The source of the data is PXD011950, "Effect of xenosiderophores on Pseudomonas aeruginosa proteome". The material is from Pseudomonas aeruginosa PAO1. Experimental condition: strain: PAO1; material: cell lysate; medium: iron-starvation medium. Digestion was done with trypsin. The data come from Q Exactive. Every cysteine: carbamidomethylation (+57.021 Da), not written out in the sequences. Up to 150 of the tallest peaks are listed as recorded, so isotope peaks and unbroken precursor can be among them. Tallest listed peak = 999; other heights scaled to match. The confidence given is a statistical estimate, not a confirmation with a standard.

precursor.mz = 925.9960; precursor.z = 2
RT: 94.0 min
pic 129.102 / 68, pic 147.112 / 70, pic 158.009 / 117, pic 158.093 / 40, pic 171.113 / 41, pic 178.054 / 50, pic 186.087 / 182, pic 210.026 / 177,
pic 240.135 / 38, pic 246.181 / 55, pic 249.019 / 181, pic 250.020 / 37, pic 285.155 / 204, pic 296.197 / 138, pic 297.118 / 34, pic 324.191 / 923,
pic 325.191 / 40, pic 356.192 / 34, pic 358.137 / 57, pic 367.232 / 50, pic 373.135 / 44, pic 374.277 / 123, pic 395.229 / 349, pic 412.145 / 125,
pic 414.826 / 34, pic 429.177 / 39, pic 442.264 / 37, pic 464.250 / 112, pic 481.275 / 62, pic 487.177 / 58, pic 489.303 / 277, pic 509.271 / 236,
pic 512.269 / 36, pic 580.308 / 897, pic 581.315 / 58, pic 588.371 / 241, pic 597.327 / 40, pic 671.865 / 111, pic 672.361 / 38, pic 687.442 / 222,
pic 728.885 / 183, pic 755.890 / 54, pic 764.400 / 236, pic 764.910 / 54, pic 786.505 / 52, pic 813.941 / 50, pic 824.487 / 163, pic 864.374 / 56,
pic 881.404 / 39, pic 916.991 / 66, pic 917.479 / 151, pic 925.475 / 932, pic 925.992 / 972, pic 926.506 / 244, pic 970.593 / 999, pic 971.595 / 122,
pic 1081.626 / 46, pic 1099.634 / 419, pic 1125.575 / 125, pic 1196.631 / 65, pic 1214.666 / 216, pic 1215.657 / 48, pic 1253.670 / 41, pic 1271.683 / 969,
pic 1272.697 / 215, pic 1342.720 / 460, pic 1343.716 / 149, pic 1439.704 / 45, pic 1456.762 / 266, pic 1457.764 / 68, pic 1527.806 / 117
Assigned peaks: 129.102 (y1-H2O+), 147.112 (y1+), 158.093 (int AN-CO), 171.113 (int VA), 186.087 (int AN), 246.181 (y2+), 285.155 (int VAN), 296.197 (a3+), 324.191 (b3+), 325.191 (b3+ isotope), 356.192 (int VANA), 358.137 (int NAGD), 367.232 (a4+), 373.135 (int AGDE), 374.277 (y3+), 395.229 (b4+), 442.264 (int VVDK), 481.275 (a5+), 489.303 (y4+), 509.271 (b5+), 580.308 (b6+), 581.315 (b6+ isotope), 588.371 (y5+), 597.327 (int PSVVVD), 671.865 (y13++), 672.361 (y13++ isotope), 687.442 (y6+), 728.885 (y14++), 755.890 (y15-NH3++), 764.400 (y15++), 786.505 (y7+), 813.941 (y16++), 864.374 (b9-NH3+), 881.404 (b9+), 916.991 (precursor-H2O++), 917.479 (precursor-NH3++), 925.992 (precursor++), 970.593 (y9+), 971.595 (y9+ isotope), 1081.626 (y10-H2O+), 1099.634 (y10+), 1214.666 (y11+), 1253.670 (y12-H2O+), 1271.683 (y12+), 1272.697 (y12+ isotope), 1342.720 (y13+), 1343.716 (y13+ isotope), 1456.762 (y14+), 1457.764 (y14+ isotope), 1527.806 (y15+)
Possible sequences:
* [-17.0265]-QIVANAGDEPSVVVDKVK, 99%
Calculated monoisotopic mass: 1849.9785 Da
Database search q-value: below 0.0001
From protein: Chaperonin GroEL (groEL, P30718)
Location: 453-470
Protein's organism: Pseudomonas aeruginosa
Observed mass: 1849.977 Da
Residues whose order the peaks leave open: Q1-I2, P10-S11